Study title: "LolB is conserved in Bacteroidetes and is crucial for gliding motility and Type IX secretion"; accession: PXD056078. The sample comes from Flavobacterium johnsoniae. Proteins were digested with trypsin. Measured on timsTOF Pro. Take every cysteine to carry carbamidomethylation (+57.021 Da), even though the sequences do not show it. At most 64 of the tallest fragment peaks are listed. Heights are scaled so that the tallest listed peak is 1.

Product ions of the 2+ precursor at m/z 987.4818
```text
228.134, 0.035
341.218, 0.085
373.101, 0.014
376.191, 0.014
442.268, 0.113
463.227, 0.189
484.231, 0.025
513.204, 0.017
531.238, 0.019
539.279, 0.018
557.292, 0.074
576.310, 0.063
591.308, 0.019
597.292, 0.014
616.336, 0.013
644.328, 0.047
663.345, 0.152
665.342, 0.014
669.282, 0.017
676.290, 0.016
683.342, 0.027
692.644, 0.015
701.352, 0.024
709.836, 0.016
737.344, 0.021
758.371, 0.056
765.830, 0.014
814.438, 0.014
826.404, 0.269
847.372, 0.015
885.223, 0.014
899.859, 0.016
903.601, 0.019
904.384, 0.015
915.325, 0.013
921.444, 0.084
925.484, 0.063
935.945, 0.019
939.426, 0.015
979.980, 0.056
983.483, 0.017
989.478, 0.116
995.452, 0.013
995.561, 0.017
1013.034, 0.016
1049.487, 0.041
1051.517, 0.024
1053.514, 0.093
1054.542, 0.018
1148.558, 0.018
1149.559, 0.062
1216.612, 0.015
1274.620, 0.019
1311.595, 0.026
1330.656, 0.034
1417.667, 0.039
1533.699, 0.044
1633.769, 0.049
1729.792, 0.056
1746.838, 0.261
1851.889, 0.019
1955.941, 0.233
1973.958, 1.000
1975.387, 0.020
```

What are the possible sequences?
{"NILTDSGGYQVYSLSSNR": 0.99}

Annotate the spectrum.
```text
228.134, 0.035 [b2]
341.218, 0.085 [b3]
373.101, 0.014 [n/a]
376.191, 0.014 [y3]
442.268, 0.113 [b4]
463.227, 0.189 [y4]
484.231, 0.025 [n/a]
513.204, 0.017 [n/a]
531.238, 0.019 [n/a]
539.279, 0.018 [b5-H2O]
557.292, 0.074 [b5]
576.310, 0.063 [y5]
591.308, 0.019 [n/a]
597.292, 0.014 [n/a]
616.336, 0.013 [a6]
644.328, 0.047 [b6]
663.345, 0.152 [y6]
665.342, 0.014 [n/a]
669.282, 0.017 [n/a]
676.290, 0.016 [n/a]
683.342, 0.027 [b7-H2O]
692.644, 0.015 [n/a]
701.352, 0.024 [b7]
709.836, 0.016 [n/a]
737.344, 0.021 [n/a]
758.371, 0.056 [b8]
765.830, 0.014 [n/a]
814.438, 0.014 [n/a]
826.404, 0.269 [y7]
847.372, 0.015 [n/a]
885.223, 0.014 [n/a]
899.859, 0.016 [n/a]
903.601, 0.019 [n/a]
904.384, 0.015 [n/a]
915.325, 0.013 [n/a]
921.444, 0.084 [b9]
925.484, 0.063 [y8]
935.945, 0.019 [n/a]
939.426, 0.015 [n/a]
979.980, 0.056 [n/a]
983.483, 0.017 [n/a]
989.478, 0.116 [n/a]
995.452, 0.013 [n/a]
995.561, 0.017 [n/a]
1013.034, 0.016 [n/a]
1049.487, 0.041 [b10]
1051.517, 0.024 [n/a]
1053.514, 0.093 [y9]
1054.542, 0.018 [n/a]
1148.558, 0.018 [b11]
1149.559, 0.062 [n/a]
1216.612, 0.015 [y10]
1274.620, 0.019 [n/a]
1311.595, 0.026 [n/a]
1330.656, 0.034 [y12]
1417.667, 0.039 [y13]
1533.699, 0.044 [n/a]
1633.769, 0.049 [y15]
1729.792, 0.056 [y16-NH3]
1746.838, 0.261 [y16]
1851.889, 0.019 [n/a]
1955.941, 0.233 [n/a]
1973.958, 1.000 [precursor]
1975.387, 0.020 [n/a]
```

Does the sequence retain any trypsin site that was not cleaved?
Missed cleavages: none.